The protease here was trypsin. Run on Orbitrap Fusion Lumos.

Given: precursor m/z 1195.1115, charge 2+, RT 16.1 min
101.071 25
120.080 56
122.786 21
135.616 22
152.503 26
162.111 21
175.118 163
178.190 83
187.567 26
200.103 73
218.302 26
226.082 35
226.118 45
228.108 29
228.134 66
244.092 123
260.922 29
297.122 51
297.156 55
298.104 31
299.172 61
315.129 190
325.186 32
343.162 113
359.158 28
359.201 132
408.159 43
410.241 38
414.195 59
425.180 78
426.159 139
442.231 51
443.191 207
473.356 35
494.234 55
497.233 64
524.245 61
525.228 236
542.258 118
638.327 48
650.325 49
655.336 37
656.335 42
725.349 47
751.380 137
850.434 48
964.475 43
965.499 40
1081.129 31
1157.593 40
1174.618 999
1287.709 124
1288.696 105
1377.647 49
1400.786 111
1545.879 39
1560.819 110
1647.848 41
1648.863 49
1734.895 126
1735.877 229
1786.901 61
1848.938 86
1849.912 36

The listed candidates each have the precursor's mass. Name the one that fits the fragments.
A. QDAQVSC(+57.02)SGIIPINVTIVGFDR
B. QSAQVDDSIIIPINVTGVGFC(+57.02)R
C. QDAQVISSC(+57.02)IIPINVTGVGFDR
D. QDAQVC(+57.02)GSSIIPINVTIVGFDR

Option C. Count the b and y ions that match: 6 for A, 1 for B, 17 for C and 6 for D.

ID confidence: confident, 99%
Fragment assignments: 101.071 a1, 120.080 imm F, 175.118 y1, 200.103 int. AQ, 226.082 b2-H2O, 228.134 int. QV, 244.092 b2, 297.122 b3-H2O, 298.104 b3-NH3, 299.172 int. AQV, 315.129 b3, 325.186 int. PIN, 414.195 int. DAQV, 425.180 b4-H2O, 426.159 b4-NH3, 443.191 b4, 494.234 y4, 524.245 b5-H2O, 525.228 b5-NH3, 542.258 b5, 650.325 y6, 655.336 b6, 725.349 b7-NH3, 751.380 y7, 850.434 y8, 964.475 y9, 965.499 y18-NH3++, 1157.593 y11-NH3, 1174.618 y11, 1287.709 y12, 1400.786 y13, 1560.819 y14, 1647.848 y15, 1648.863 y15 iso1, 1734.895 y16